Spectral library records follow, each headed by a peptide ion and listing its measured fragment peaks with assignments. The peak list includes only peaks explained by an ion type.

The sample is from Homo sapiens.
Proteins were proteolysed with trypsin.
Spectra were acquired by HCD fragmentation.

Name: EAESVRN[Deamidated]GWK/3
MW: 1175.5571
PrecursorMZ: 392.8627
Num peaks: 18
102.056 62 a1
129.103 100 y1-H2O
130.087 70 y1-NH3
147.114 90 y1
159.092 23 imm(W)
173.093 22 a2
183.077 40 b2-H2O
331.174 29 y5^2+
333.194 11 y2
380.711 19 y6^2+
390.216 31 y3
424.227 78 y7^2+
458.238 18 int SVRN[Deamidated]
479.743 47 y8-H2O^2+
488.748 38 y8^2+
505.244 11 y4
516.227 10 b5
524.267 11 y9^2+
Match confidence: 99%

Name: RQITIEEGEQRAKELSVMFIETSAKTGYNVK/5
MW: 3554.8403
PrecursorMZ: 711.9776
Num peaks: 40
120.081 40 imm(F)
129.102 65 y1-H2O
136.075 18 imm(Y)
147.113 22 y1
187.144 34 int IT-CO
197.128 25 int IT-H2O
214.155 39 int QI-CO
215.139 25 int IT
242.149 18 int QI
243.133 20 int IE
251.120 40 int MF-CO
279.116 37 int MF
499.298 47 b4
534.789 21 y10^2+
535.289 23 y10^2+ iso1
580.308 27 y5
594.652 25 b15^3+
599.307 31 y11^2+
612.384 58 b5
655.850 47 y12^2+
681.354 52 y6
706.367 27 b12^2+
708.375 47 prec-H2O^5+
708.572 97 prec-NH3^5+
708.770 100 prec-NH3^5+ iso1
708.971 63 prec-NH3^5+ iso2
709.170 36 prec-NH3^5+ iso3
729.384 82 y13^2+
741.423 46 b6
770.414 30 b13^2+
794.903 91 y14^2+
834.932 30 b14^2+
844.440 28 y15^2+
887.953 35 y16^2+
891.480 18 b15^2+
896.134 21 y24^3+
910.465 19 b8-NH3
967.510 27 y9
1068.570 27 y10
1197.597 18 y11
Match confidence: 99%

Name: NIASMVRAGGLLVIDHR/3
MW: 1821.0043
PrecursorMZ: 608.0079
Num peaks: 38
110.072 3 imm(H)
157.108 2 y1-H2O
158.093 1 y1-NH3
175.119 15 y1
200.139 71 a2
211.107 4 b2-NH3
228.134 19 b2
281.161 2 b3-H2O
282.144 3 b3-NH3
294.167 10 y2-H2O
295.151 1 y2-NH3
299.171 6 b3
312.177 100 y2
427.206 3 y3
540.288 7 y4
639.355 6 y5
653.393 2 y12^2+
653.891 2 y12^2+ iso1
718.912 2 y13^2+
719.411 2 y13^2+ iso1
752.441 4 y6
753.920 2 y14-NH3^2+
762.426 12 y14^2+
762.926 13 y14^2+ iso1
772.411 1 b7
788.940 6 y15-H2O^2+
789.440 7 y15-NH3^2+
797.945 36 y15^2+
798.446 41 y15^2+ iso1
843.455 2 b8
957.507 3 b10
979.570 1 y9
1042.588 1 a11
1050.607 2 y10
1070.580 3 b11
1071.582 3 b11 iso1
1183.666 2 b12
1265.713 1 b13-NH3
Match confidence: 99%